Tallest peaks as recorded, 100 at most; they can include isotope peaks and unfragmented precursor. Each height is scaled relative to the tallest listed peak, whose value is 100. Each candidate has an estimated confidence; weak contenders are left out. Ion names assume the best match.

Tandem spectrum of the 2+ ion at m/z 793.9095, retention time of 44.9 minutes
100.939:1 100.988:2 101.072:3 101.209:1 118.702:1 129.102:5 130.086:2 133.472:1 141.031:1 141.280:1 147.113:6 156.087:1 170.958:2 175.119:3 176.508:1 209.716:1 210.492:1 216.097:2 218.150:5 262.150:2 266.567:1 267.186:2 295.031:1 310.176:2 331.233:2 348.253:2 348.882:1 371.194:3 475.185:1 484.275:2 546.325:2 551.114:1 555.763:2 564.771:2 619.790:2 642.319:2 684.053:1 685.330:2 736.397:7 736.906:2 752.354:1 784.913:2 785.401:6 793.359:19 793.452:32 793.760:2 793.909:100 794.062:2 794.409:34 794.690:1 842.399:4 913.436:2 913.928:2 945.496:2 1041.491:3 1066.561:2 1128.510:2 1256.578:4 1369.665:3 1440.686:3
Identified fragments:
147.113  y1
218.150  y2
331.233  y3
546.325  y5
945.496  y9
736.397  y13++
642.319  b5
842.399  b7
913.436  b8
1041.491  b9
1128.510  b10
564.771  b10++
1256.578  b11
1369.665  b12
685.330  b12++
1440.686  b13
129.102  y1-H2O
130.086  y1-NH3
555.763  b10-H2O++
619.790  b11-H2O++
784.913  precursor-H2O++
785.401  precursor-NH3++
793.909  precursor++
216.097  QS internal
371.194  QEL internal
101.072  imm. Q
736.906  y13++ M+1
794.409  precursor++ M+1
Potential peptides: {"DRQELAEAQSQLAK": 0.98}
Modified residues: none | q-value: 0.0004 | Measured neutral mass: 1585.804 Da | Residues the ladder does not order: R2-L5, A6-E7

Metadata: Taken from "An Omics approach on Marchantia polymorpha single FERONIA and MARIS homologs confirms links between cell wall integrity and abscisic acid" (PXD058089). Sample from Marchantia polymorpha. Experimental condition: run type: fraction series; material: thallus with rhizoids; pooled conditions: Tak-1, Tak-2, Mpfer-1, Mpmri-1; extract: strong cation exchange fractionation; fraction: SCX fraction 5. Protein cleavage by trypsin. The measurements used Q Exactive Plus as the mass spectrometer and HCD for fragmentation.